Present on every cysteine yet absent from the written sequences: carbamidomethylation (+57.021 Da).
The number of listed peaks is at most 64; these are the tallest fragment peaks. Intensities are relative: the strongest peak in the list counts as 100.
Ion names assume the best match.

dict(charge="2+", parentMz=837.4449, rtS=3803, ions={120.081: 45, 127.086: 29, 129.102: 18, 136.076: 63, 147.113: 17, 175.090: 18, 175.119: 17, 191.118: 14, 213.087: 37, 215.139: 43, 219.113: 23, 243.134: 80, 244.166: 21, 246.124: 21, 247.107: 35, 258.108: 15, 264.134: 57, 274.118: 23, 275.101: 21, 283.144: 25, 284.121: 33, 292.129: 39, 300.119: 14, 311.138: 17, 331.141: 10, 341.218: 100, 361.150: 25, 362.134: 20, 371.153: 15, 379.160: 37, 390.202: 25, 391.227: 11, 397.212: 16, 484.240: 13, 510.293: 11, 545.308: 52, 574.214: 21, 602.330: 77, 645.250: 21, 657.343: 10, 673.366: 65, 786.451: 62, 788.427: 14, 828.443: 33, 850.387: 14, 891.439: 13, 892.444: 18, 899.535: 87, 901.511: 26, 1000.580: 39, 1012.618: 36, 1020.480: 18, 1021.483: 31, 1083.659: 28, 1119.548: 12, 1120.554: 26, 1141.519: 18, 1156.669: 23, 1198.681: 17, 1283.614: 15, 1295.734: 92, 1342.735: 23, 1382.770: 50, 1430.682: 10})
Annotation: none made
Interpretation: no confident match
Precursor neutral mass: 1672.875 Da

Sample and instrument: Conditions of this sample: organism: Metallosphaera javensis and Candidatus Micrarchaeota ARM-1; material: whole cells; treatment: co-culture with symbiont ARM-1. Digestion enzyme: trypsin. Instrument: Orbitrap Exploris 480 (fragmentation by HCD).